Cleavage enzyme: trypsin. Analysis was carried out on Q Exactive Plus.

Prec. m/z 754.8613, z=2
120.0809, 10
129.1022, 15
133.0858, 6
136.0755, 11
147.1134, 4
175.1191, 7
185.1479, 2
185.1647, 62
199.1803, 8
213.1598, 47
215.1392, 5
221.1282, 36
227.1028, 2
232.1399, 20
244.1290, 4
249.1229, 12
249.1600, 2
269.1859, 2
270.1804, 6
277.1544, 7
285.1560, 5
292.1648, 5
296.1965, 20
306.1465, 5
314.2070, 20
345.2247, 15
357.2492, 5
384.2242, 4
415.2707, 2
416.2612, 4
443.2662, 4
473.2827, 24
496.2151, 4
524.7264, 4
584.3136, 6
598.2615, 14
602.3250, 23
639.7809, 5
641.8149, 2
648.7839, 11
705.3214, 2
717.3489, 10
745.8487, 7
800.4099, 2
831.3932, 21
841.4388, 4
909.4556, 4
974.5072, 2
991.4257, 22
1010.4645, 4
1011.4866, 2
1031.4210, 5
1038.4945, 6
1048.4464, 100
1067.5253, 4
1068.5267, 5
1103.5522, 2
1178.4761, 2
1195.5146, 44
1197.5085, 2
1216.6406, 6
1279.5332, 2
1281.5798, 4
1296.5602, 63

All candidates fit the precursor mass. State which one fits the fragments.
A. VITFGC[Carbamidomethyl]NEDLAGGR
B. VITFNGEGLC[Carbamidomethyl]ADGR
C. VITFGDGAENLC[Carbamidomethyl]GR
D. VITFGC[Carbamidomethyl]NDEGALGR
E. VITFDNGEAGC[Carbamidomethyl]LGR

Answer: D (VITFGC[Carbamidomethyl]NDEGALGR).

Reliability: confident, 99%
Annotation: 120.0809 [imm F]; 175.1191 [y_1]; 185.1647 [a_2]; 213.1598 [b_2]; 215.1392 [int IT]; 221.1282 [int TF-CO]; 232.1399 [y_2]; 249.1229 [int TF]; 296.1965 [b_3-H2O]; 306.1465 [int TFG]; 314.2070 [b_3]; 345.2247 [y_3]; 416.2612 [y_4]; 443.2662 [b_4-H2O]; 473.2827 [y_5]; 496.2151 [y_9^2+]; 524.7264 [y_10^2+]; 584.3136 [y_6-H2O]; 598.2615 [y_11^2+]; 602.3250 [y_6]; 639.7809 [y_12-H2O^2+]; 648.7839 [y_12^2+]; 705.3214 [y_13^2+]; 717.3489 [y_7]; 745.8487 [parent-H2O^2+]; 831.3932 [y_8]; 991.4257 [y_9]; 1031.4210 [y_10-NH3]; 1048.4464 [y_10]; 1195.5146 [y_11]; 1279.5332 [y_12-NH3]; 1296.5602 [y_12]